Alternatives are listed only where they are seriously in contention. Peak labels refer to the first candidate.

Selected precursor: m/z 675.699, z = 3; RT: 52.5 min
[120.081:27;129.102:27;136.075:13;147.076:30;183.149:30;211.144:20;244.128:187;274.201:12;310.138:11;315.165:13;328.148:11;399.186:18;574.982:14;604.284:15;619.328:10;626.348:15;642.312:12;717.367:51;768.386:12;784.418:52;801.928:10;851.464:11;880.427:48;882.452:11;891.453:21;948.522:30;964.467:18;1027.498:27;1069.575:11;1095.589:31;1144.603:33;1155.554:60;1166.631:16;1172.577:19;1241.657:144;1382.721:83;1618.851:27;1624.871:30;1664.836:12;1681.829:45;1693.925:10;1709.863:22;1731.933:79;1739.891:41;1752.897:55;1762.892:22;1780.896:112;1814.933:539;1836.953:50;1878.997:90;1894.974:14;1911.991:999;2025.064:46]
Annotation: 147.08 is y2 +AG; 1144.60 is y10; 1241.66 is y11 +P; 1911.99 is y17; 784.42 is b7; 1618.85 is b14; 1731.93 is b15 +I; 1879.00 is b16 +F; 1894.97 is y17-NH3; 2025.06 is prec; 183.15 is int(IP-CO); 211.14 is int(IP); 310.14 is int(PPD); 120.08 is imm F
Call: IQDKEGIPPDQQRLIFAG
Confidence: high, 90%
Next best: none
Formula: C90H145N25O28
Calculated mass: 2024.0691 Da
Bonds covered: 6 of 17
Observed mass: 2024.075 Da
Another precursor seems to contribute: RENGFIYFQKVPTEAPQ/3 at m/z 675.35, with 244.13 is y2; 315.17 is y3; 604.28 is b5; 717.37 is b6; 880.43 is b7; 1027.50 is b8; 1155.55 is b9; 1382.72 is b11; 1709.86 is b14; 1780.90 is b15

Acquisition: Organism of origin: Bos taurus. No protease digestion was performed before the peptides were measured.